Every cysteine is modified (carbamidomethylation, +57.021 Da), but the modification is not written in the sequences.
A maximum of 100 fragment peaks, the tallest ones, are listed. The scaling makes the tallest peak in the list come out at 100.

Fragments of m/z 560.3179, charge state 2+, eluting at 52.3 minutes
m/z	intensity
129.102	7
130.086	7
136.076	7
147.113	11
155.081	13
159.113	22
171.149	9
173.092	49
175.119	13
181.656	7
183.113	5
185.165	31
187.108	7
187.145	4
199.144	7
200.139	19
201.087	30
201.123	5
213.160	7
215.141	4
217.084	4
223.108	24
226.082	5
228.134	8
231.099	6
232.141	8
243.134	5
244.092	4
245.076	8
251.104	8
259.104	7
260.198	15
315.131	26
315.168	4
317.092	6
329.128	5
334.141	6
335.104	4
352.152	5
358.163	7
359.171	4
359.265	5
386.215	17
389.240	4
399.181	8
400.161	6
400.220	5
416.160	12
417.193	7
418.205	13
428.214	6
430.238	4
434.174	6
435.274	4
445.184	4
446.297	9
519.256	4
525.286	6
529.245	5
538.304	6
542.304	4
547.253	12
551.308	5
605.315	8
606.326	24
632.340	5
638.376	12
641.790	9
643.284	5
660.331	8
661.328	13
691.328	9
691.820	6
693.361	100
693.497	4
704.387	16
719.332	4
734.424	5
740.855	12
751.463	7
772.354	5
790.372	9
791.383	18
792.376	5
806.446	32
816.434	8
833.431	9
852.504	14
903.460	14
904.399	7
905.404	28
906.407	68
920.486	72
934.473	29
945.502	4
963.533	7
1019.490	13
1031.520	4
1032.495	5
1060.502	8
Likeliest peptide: SYTLLRPGGR
Estimated confidence: probable
PTMs: none
Chemical formula: C49H82N16O14
Monoisotopic mass: 1118.6196 Da
Matched intensity: 12%
Protein: Possible oxidoreductase FadB5 (fadB5, O07721)
Location: 218-227
Taxon: Mycobacterium tuberculosis
Neutral mass: 1118.621 Da
Fragment matches: y1 175.119; y2 232.141; y4 386.215; y8^2+ 435.274; b2 251.104; b3 352.152; b6 734.424; y5-NH3 525.286; y6-NH3 638.376; y7-NH3 751.463; y8-NH3 852.504; b3-H2O 334.141; a2 223.108; precursor-H2O^2+ 551.308; Imm-Y 136.076
Likely interfering peptide: AENLSCSVIK [z=2] - y1 147.113; b2 201.087; y2 260.198; b3 315.131; y3 359.265; b4 428.214; y4 446.297; y5 606.326; y6 693.361; y7 806.446; y8 920.486

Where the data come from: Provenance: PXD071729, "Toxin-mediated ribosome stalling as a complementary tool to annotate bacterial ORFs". Sample from Mycobacterium tuberculosis H37Rv. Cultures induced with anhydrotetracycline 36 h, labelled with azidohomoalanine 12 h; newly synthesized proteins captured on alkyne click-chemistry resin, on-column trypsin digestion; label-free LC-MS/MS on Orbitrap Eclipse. Digested with trypsin. Spectra were acquired on Orbitrap Eclipse.